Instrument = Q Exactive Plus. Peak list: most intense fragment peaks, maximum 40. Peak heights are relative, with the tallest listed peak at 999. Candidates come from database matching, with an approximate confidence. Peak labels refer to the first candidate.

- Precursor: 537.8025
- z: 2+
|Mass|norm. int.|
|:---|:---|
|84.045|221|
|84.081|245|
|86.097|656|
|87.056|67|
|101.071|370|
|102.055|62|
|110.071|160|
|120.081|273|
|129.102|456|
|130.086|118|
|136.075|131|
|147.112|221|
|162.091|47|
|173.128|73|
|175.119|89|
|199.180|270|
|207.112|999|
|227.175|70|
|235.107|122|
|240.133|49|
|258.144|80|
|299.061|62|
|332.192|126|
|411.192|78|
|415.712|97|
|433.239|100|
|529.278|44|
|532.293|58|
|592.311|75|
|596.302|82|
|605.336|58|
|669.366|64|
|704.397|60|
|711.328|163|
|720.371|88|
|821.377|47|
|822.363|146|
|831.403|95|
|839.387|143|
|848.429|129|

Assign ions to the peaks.
mz,ion
84.045,immonium Q-NH3
84.081,immonium K-NH3
86.097,immonium L/I
101.071,immonium Q
129.102,y1-H2O
130.086,y1-NH3
147.112,y1
199.180,a2
227.175,b2
415.712,y7-H2O 2+
592.311,y5
720.371,y6
831.403,y7-NH3
848.429,y7

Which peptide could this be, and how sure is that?
LLQQC[Carbamidomethyl]ATLK - 99%

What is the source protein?
Centromere protein Q (Cenpq, Q9CPQ5), residues 117 to 125.